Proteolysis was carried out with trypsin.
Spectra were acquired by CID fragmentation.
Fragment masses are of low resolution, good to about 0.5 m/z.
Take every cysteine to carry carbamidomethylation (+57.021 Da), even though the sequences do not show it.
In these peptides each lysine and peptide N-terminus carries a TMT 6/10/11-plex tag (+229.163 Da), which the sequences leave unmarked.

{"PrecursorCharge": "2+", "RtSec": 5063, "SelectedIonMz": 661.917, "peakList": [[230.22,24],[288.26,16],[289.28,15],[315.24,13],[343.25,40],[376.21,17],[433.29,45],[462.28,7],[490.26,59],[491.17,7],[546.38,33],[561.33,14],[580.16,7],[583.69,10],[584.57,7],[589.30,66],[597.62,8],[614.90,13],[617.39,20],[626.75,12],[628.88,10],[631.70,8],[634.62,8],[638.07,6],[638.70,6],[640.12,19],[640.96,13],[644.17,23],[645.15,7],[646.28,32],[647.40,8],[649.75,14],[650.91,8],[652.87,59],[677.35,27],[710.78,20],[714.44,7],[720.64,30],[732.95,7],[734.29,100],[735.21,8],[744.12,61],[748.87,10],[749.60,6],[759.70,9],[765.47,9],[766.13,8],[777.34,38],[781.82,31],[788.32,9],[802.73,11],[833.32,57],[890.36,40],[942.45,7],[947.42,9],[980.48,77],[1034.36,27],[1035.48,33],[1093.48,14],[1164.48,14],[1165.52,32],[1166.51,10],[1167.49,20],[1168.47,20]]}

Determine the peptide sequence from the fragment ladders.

Precursor m/z 661.917 at 2+ works out to 1321.819 Da neutral mass.

y series, read from the C-terminus, beginning at water plus a proton (19.018):
y1 376.21: +357.19 = K(+229.16)
y2 433.29: +57.08 = G
y3 546.38: +113.09 = L/I
y4 677.35: +130.97 = M
y5 734.29: +56.94 = G
y6 833.32: +99.03 = V
y7 980.48: +147.16 = F
MH+ exceeds the last y ion by 342.35, corresponding to L/I with the terminal +229.16

b ladder as read from the N-terminus, with a proton (1.007) as the base:
b1 343.25: +342.24 = L/I with the terminal +229.16
b2 490.26: +147.01 = F
b3 589.30: +99.04 = V
b4 646.28: +56.98 = G
b5 777.34: +131.06 = M
b6 890.36: +113.02 = L/I
b7 947.42: +57.06 = G
Difference between MH+ less water and the last b ion: 357.40 = K(+229.16)

Calculated mass 1321.820 Da; matched peptide LFVGMLGK. Telling L from I takes more than these masses.

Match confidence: very high, 99%
Peak labels: 315.24 a1 | 343.25 b1 | 376.21 y1 | 433.29 y2 | 462.28 a2 | 490.26 b2 | 491.17 b2 isotope | 546.38 y3 | 561.33 a3 | 589.30 b3 | 646.28 b4 | 647.40 b4 isotope | 652.87 prec-H2O++ | 677.35 y4 | 734.29 y5 | 735.21 y5 isotope | 777.34 b5 | 833.32 y6 | 890.36 b6 | 947.42 b7 | 980.48 y7